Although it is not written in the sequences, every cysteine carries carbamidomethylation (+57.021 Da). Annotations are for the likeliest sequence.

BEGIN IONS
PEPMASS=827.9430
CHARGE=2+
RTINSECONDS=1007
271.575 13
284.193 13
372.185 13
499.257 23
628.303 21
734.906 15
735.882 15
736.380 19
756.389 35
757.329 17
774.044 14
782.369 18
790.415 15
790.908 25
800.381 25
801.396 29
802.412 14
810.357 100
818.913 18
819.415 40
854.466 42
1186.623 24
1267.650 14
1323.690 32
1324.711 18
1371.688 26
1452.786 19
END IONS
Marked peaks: y8 801.396, y13 1371.688, y14++ 735.882, b3 284.193, b8 854.466, b13 1323.690, b15++ 790.415, p-H2O++ 818.913, p-NH3++ 819.415, internal-DKQ 372.185, y14++ M+1 736.380
Best candidate: ALVEDVARPGTVDKQG (good)
Modified residues: none; Formula: C70H119N21O25; Bonds covered: 5 of 15; Protein match: Inner membrane protein YqiK (MXAN_3571, Q1D6G2); Residues: 707-722; Species: Myxococcus xanthus; Neutral mass: 1653.871 Da; Order taken from the database: A1-L2, E4-R8, P9-D13, K14-Q15

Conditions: The origin of the sample is Myxococcus xanthus DK 1622. Sample details: strain: DK1622 background; material: cells. The enzyme used for digestion was trypsin. Mass spectrometer: Orbitrap Exploris 480. Fragmentation method: HCD.